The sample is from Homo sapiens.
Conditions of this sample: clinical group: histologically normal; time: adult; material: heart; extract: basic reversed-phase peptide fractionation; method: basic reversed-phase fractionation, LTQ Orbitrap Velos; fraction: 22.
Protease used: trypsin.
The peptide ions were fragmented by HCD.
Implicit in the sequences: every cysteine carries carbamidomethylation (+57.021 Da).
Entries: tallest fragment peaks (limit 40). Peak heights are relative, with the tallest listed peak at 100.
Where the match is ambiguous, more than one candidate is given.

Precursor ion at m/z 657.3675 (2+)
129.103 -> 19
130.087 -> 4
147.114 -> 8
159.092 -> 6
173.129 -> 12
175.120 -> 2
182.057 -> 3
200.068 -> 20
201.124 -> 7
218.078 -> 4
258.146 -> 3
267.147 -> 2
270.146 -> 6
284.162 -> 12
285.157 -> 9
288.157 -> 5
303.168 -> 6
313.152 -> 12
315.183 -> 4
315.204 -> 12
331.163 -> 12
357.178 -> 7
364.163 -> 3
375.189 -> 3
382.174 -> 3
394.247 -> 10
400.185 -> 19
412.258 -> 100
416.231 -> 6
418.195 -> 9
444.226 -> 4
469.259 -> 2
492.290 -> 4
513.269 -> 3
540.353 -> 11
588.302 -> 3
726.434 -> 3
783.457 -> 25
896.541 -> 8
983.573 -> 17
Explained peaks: {"147.114": "y1", "315.204": "y3", "412.258": "y4", "540.353": "y5", "726.434": "y6", "783.457": "y7", "896.541": "y8", "983.573": "y9", "492.290": "y9++", "218.078": "b2", "331.163": "b3", "418.195": "b4", "588.302": "b6", "129.103": "y1-H2O", "130.087": "y1-NH3", "201.124": "y2-NH3", "394.247": "y4-H2O", "200.068": "b2-H2O", "313.152": "b3-H2O", "400.185": "b4-H2O", "513.269": "b5-H2O", "303.168": "a3", "258.146": "int. SLG", "270.146": "int. SIS-H2O", "288.157": "int. SIS", "315.183": "int. WK", "444.226": "int. SLGW", "469.259": "int. GWKP", "159.092": "imm(W)"}
Leading candidate: (carb)-SSISLGWKPPAK, near certain, 99%
Modifications: carbamylation on the N-terminus
Precursor mass error: +5.0 ppm
Intensity explained: 85%
Cleavages seen: 9 of 11
Protein match: Titin (TTN, Q8WZ42)
Taxon: Homo sapiens